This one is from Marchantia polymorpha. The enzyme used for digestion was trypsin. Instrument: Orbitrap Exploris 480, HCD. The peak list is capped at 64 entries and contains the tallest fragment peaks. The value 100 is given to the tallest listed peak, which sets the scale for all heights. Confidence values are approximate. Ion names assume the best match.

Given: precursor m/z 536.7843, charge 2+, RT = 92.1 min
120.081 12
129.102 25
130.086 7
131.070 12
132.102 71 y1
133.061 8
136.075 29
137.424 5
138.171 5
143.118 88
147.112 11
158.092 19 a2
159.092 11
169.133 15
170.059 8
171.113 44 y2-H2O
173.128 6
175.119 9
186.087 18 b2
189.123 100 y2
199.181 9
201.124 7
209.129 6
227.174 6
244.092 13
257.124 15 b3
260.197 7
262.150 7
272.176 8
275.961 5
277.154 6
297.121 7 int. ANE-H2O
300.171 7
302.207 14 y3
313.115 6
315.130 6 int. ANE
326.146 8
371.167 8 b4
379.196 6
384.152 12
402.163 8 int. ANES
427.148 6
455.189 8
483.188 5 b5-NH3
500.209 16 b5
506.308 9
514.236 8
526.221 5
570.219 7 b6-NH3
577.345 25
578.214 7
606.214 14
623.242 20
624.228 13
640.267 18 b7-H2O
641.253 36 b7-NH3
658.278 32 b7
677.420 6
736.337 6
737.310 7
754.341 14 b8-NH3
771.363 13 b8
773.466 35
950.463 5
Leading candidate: NAANESAIIGL
Match confidence: 0.99
Other contenders: none found
Precursor neutral mass: 1071.554 Da
Cleavage: one end was not made by the enzyme
Order not shown by the fragments: N1-A2, S6-A7